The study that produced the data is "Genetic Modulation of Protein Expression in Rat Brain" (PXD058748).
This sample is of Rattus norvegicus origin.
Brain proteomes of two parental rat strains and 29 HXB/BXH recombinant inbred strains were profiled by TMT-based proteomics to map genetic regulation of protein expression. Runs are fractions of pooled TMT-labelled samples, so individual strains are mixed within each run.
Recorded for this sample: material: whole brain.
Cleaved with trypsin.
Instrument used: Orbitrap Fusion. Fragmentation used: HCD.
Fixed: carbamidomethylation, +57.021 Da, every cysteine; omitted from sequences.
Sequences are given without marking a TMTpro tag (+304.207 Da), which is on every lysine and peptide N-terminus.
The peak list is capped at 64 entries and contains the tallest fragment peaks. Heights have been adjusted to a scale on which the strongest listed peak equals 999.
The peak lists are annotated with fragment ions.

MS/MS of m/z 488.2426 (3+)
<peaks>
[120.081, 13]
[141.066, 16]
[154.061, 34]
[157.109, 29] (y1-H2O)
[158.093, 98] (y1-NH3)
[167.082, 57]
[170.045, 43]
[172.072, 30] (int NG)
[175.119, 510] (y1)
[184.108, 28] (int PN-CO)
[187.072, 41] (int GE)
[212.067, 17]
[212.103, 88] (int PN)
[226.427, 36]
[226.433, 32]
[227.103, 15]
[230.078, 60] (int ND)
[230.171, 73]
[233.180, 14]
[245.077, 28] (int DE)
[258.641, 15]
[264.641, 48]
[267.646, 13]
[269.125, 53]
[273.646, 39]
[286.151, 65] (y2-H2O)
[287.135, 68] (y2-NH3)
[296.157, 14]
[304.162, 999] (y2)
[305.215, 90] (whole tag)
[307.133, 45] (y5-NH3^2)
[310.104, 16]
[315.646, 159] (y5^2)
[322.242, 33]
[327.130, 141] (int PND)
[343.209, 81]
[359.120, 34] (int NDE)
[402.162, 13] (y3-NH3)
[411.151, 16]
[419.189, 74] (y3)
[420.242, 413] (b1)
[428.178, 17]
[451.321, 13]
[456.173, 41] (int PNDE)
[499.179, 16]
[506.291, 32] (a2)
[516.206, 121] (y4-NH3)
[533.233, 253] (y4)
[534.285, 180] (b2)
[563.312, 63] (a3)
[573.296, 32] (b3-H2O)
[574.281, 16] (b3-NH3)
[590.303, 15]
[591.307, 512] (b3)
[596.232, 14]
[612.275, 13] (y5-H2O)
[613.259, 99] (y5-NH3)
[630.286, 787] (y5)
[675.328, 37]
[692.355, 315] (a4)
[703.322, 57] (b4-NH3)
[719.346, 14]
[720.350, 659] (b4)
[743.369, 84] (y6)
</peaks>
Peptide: DNGELPNDER
How sure: 0.99
Elemental formula: C53[13C]7H96N16[15N]2O24
Precursor error: +2.7 ppm
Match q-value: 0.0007
Measured neutral mass: 1461.706 Da